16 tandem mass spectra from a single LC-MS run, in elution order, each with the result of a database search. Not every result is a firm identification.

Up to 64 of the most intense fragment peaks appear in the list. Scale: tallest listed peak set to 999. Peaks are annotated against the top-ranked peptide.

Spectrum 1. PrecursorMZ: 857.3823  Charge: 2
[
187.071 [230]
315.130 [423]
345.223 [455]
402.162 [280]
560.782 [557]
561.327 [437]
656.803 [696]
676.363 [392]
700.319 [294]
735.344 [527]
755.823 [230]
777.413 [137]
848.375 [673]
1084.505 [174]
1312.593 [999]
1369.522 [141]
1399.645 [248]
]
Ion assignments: 561.327 is y6, 676.363 is y7 +N(deam), 777.413 is y8 +T, 1084.505 is y10 +C(cam)F, 1312.593 is y12 +PM, 656.803 is y12++, 1399.645 is y13 +S, 700.319 is y13++, 187.071 is b2 +DA, 315.130 is b3 +Q, 402.162 is b4 +S, 755.823 is y14-NH3++, 848.375 is precursor-H2O++
Sequence: DAQSPMC(cam)FTN(deam)GKGATK
Match confidence: 0.90
PTMs: carbamidomethylation on C7 and deamidation on N10; Chemical formula: C70H112N20O26S2; Calculated monoisotopic mass: 1712.7498 Da; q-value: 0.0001; Organism: Pseudomonas putida

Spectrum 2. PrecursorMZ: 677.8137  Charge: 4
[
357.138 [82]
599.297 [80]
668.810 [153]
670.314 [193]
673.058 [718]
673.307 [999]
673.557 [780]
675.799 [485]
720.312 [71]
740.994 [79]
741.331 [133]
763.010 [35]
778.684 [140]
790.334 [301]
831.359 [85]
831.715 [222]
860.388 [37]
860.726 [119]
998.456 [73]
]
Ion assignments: 720.312 is y6, 675.799 is y11++, 790.334 is y13++ +ND, 740.994 is y18+++, 778.684 is y19+++ +L, 860.388 is y22+++ +SGT, 357.138 is b4-NH3, 998.456 is b9-NH3, 670.314 is b12-H2O++, 673.058 is precursor-H2O++++, 673.307 is precursor-NH3++++, 673.557 is precursor-NH3++++ isotope, 741.331 is y18+++ isotope, 860.726 is y22+++ isotope
Sequence: QSGTLERNELNDERVMDSNDQEK picked at isotope +1
Match confidence: 0.85
PTMs: none; Chemical formula: C106H175N35O46S; Calculated monoisotopic mass: 2706.2151 Da; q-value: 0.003; Organism: Pseudomonas putida

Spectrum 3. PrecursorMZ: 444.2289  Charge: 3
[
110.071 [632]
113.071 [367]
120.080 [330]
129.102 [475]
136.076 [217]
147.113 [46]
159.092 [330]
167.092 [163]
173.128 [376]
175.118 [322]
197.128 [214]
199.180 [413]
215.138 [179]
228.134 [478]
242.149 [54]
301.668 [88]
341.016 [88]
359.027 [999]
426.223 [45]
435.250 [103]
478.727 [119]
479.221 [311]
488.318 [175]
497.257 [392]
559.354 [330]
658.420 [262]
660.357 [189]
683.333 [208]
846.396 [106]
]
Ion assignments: 175.118 is y1 +R, 426.223 is y3 +NH, 497.257 is y4 +A, 683.333 is y5 +W, 846.396 is y6 +Y, 479.221 is y7-NH3++, 215.138 is a2, 110.071 is imm. H, 136.076 is imm. Y, 159.092 is imm. W
Sequence: ELIQYWANHR picked at isotope +1
Match confidence: 0.99
PTMs: none; Chemical formula: C61H88N18O16; Calculated monoisotopic mass: 1328.6626 Da; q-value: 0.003; Organism: Pseudomonas putida

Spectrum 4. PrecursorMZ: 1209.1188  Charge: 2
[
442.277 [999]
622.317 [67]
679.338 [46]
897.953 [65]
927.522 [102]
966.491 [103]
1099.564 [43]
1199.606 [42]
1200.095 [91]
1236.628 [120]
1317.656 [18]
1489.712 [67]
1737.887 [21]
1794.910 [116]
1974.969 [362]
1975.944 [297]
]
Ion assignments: 442.277 is y4, 927.522 is y9, 1099.564 is y11 +GD, 1236.628 is y12 +H, 1737.887 is y16, 1794.910 is y17 +G, 897.953 is y17++, 966.491 is y18++ +H, 622.317 is b5, 679.338 is b6 +G, 1317.656 is b11, 1489.712 is b13 +GD, 1199.606 is precursor-H2O++, 1200.095 is precursor-NH3++
Sequence: LIEEHGPYQIHGDSAVLDPLGR picked at isotope +1
Match confidence: 0.90
PTMs: none; Chemical formula: C107H166N30O34; Calculated monoisotopic mass: 2415.2183 Da; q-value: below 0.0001; Organism: Pseudomonas putida

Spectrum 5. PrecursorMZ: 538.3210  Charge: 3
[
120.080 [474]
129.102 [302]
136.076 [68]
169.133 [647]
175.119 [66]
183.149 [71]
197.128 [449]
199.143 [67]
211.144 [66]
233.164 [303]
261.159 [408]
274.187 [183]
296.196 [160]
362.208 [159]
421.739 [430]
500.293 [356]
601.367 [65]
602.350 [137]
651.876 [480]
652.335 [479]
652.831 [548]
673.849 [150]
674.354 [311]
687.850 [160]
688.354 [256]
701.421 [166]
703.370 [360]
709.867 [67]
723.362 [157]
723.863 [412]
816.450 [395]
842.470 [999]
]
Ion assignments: 175.119 is y1 +R, 274.187 is y2 +V, 842.470 is y7, 421.739 is y7++, 651.876 is y11++, 500.293 is y13+++ +PV, 211.144 is b2 +LP, 183.149 is a2, 296.196 is int. PVV, 362.208 is int. VVY, 136.076 is imm. Y
Sequence: LPVVVYVPKDVEVR picked at isotope +1
Match confidence: 0.90
PTMs: none; Chemical formula: C76H126N18O20; Calculated monoisotopic mass: 1610.9396 Da; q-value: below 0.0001; Organism: Pseudomonas putida

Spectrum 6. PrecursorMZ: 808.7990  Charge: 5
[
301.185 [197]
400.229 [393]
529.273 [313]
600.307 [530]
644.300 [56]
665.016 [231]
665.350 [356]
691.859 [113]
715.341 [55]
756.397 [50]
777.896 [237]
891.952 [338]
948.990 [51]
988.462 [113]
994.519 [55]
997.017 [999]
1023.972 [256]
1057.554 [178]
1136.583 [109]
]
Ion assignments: 400.229 is y4, 529.273 is y5 +E, 600.307 is y6 +A, 756.397 is y8 +GV, 777.896 is y15++, 891.952 is y17++ +ID, 997.017 is y19++ +PL, 665.016 is y19+++, 988.462 is b18++, 1023.972 is b19++ +A, 715.341 is b20+++ +P, 665.350 is y19+++ isotope
Sequence: WVKEMDNDKLASELDSGGAPLIDTRPTDDLGVAEGPAR picked at isotope +1
Match confidence: 0.60

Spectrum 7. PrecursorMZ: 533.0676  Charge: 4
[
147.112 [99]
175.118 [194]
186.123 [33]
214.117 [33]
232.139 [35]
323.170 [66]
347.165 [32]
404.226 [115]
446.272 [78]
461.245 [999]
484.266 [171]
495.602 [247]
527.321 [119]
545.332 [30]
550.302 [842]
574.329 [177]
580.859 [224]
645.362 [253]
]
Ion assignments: 175.118 is y1 +R, 404.226 is y4 +GAT, 461.245 is y5 +G, 574.329 is y6 +I, 645.362 is y7 +A, 484.266 is y10++ +PPQ, 580.859 is b10++, 186.123 is int. VN-CO, 214.117 is int. VN, 323.170 is int. PPQ
Sequence: KKIALVNVFFPPQAIGGATR picked at isotope +2
Match confidence: 0.90
PTMs: none; Chemical formula: C100H163N27O24; Calculated monoisotopic mass: 2126.2364 Da; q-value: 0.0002; Organism: Pseudomonas putida

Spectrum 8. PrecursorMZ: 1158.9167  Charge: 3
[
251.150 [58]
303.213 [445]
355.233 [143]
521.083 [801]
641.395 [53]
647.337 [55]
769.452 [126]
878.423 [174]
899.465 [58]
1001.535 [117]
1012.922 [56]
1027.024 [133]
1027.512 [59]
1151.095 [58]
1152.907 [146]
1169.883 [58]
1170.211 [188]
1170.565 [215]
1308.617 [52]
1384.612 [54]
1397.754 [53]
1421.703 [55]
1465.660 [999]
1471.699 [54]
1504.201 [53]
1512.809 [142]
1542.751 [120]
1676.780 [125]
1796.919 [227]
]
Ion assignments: 303.213 is y2 +KR, 647.337 is y6, 1471.699 is y12, 1542.751 is y13 +A, 1027.512 is y18++, 1504.201 is y27++, 355.233 is b3 +LLQ, 1421.703 is b13, 1152.907 is precursor-H2O+++
Sequence: LLQLTEDNQHGTAPSTLLAYEQQYLASADKR
Match confidence: 0.50
Next best: LLQLTEDNQHGTAPATLQAYEQQYLASADKR picked at isotope +1 (0.10)

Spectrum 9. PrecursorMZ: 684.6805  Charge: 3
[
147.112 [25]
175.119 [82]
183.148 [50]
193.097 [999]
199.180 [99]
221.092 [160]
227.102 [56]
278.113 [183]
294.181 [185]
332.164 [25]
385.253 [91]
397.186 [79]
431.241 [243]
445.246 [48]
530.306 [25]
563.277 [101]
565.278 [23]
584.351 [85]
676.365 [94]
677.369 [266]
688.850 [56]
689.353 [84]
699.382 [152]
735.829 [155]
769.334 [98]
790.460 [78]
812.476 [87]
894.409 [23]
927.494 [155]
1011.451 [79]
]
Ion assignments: 175.119 is y1 +R, 385.253 is y3 +PL, 584.351 is y5 +AQ, 699.382 is y6 +D, 812.476 is y7 +I, 927.494 is y8 +D, 769.334 is b8, 1011.451 is b10 +LE
Sequence: SAHN(deam)GMGLLELDIDAQPLR picked at isotope +1
Match confidence: 0.90
PTMs: deamidation on N4; Chemical formula: C87H143N25O30S; Calculated monoisotopic mass: 2050.0153 Da; Organism: Pseudomonas putida

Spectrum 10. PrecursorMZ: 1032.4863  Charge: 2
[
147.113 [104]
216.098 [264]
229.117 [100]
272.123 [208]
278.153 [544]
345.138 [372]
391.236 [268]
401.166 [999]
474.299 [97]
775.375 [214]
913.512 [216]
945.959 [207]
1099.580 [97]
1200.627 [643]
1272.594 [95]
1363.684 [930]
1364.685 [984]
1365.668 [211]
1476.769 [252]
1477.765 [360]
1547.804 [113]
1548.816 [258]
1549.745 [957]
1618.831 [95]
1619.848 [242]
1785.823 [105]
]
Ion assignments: 147.113 is y1 +K, 278.153 is y2 +M, 391.236 is y3 +L, 1549.745 is y12, 775.375 is y12++, 945.959 is y15++ +VEI, 272.123 is b3 +GDV, 401.166 is b4 +E, 1785.823 is b15, 229.117 is int. VE
Sequence: GDVEIPWDRMDMQVLMK picked at isotope +1
Match confidence: 0.90
PTMs: none; Chemical formula: C89H143N23O27S3; Calculated monoisotopic mass: 2061.9686 Da; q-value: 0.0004; Organism: Pseudomonas putida

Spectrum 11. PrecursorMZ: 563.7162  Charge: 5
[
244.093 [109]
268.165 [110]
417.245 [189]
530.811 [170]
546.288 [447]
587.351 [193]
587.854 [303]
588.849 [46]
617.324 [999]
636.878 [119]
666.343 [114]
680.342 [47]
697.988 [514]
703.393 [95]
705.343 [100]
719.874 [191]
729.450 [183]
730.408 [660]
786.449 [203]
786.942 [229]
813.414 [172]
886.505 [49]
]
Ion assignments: 417.245 is y3 +LER, 546.288 is y4 +E, 617.324 is y5 +A, 730.408 is y6 +I, 886.505 is y8 +GV, 530.811 is b10++, 587.351 is b11++ +I, 636.878 is b12++ +V, 786.449 is b16++, 244.093 is int. NE, 587.854 is b11++ isotope
Sequence: SIGHDLKPVLIVAGNGLNEGVIAELER picked at isotope +1
Match confidence: 0.85
PTMs: none; Chemical formula: C124H209N35O39; Calculated monoisotopic mass: 2812.5447 Da; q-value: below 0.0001; Organism: Pseudomonas putida

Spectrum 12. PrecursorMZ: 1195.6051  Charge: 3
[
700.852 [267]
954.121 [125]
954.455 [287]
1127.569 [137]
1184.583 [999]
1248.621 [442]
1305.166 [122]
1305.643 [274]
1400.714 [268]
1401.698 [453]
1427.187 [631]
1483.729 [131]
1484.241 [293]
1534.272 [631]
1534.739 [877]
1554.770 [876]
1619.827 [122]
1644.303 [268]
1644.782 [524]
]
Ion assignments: 1184.583 is y22++, 1248.621 is y23++ +Q, 1305.166 is y24++ +L, 1427.187 is y26++ +DE, 1483.729 is y27++ +L, 1534.272 is y28++ +T, 1644.303 is y30++ +GY, 1644.782 is b15-NH3, 1484.241 is y27++ isotope
Sequence: LAIGYTLDELQN(deam)DITGGRTPASFEPSIDYVVTK
Match confidence: 0.35

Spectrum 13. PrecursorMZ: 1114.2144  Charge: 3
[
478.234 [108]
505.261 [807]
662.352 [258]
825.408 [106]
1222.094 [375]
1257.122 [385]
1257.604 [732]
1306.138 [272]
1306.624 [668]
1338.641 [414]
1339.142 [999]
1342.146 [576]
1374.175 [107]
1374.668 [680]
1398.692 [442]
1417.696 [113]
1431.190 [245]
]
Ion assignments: 505.261 is y5, 1222.094 is y23++, 1257.604 is y24++ +A, 1339.142 is y25++ +Y, 1374.668 is y26++ +A, 1431.190 is y27++ +L, 478.234 is b4, 662.352 is b6 +LA, 825.408 is b7 +Y, 1417.696 is b26++
Sequence: KAYDLAYATDTESAFGGIIAFN(deam)RELDGETAK picked at isotope +2
Match confidence: 0.45
Next best: KAYDLAYATDTESAFGGIIAFNRELDGETAK picked at isotope +3 (0.15)

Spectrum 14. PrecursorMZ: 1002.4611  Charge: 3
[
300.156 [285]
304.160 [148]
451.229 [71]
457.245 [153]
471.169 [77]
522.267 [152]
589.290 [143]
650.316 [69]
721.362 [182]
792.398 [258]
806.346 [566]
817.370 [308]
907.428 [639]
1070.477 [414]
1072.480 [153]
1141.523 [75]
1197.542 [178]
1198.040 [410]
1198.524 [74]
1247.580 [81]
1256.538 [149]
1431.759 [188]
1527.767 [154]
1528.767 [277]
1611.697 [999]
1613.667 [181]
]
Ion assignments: 304.160 is y2 +ER, 451.229 is y3 +F, 522.267 is y4 +A, 650.316 is y5 +Q, 721.362 is y6 +A, 792.398 is y7 +A, 907.428 is y8 +D, 1070.477 is y9 +Y, 1141.523 is y10 +A, 1256.538 is y11 +D, 1611.697 is y14 +PEE, 806.346 is y14++, 300.156 is b3 +VAE, 471.169 is int. PEED
Sequence: VAEVM(ox)ATDPVSFQPEEDAYDAAQAFER picked at isotope +3
Match confidence: 0.85
PTMs: oxidation on M5; Chemical formula: C130H192N32O48S; Calculated monoisotopic mass: 3001.3287 Da; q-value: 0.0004; Organism: Pseudomonas putida

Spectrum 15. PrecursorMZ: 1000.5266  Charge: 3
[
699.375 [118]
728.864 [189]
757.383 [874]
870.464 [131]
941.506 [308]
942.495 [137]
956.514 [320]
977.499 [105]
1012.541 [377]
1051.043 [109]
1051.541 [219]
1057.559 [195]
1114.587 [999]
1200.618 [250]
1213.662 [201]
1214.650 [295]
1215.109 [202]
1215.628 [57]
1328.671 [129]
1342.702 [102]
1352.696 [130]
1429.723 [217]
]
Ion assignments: 699.375 is y5, 956.514 is y8 +GSL, 1057.559 is y9 +T, 1114.587 is y10 +G, 1213.662 is y11 +V, 1342.702 is y12 +E, 1429.723 is y13 +S, 1200.618 is b11, 1328.671 is b12 +Q, 728.864 is b13++ +Q
Sequence: GSLETLSQREVQQLSEVGTGSLYTLFR picked at isotope +1
Match confidence: 0.90
PTMs: none; Chemical formula: C130H212N36O45; Calculated monoisotopic mass: 2997.5407 Da; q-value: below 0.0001; Organism: Pseudomonas putida

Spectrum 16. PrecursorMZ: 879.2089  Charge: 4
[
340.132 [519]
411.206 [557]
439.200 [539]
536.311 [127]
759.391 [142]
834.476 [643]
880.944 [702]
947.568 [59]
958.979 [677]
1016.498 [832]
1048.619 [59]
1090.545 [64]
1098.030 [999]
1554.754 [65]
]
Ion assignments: 536.311 is y4, 834.476 is y7 +GQL, 947.568 is y8 +L, 1048.619 is y9 +T, 1554.754 is y13
Sequence: INEGTVAAIQHINIVGNNVFDDETLGQLFELK picked at isotope +2
Match confidence: 0.55

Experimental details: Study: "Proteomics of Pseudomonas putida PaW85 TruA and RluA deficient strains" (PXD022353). Taxon: Pseudomonas putida KT2440. Sample details: strain: PaW85 (KT2440 isogenic); material: whole cells; genotype: wild type; medium: M9 glucose + casamino acids; time: mid-log phase. Protease: trypsin. MS/MS acquired on LTQ Orbitrap XL.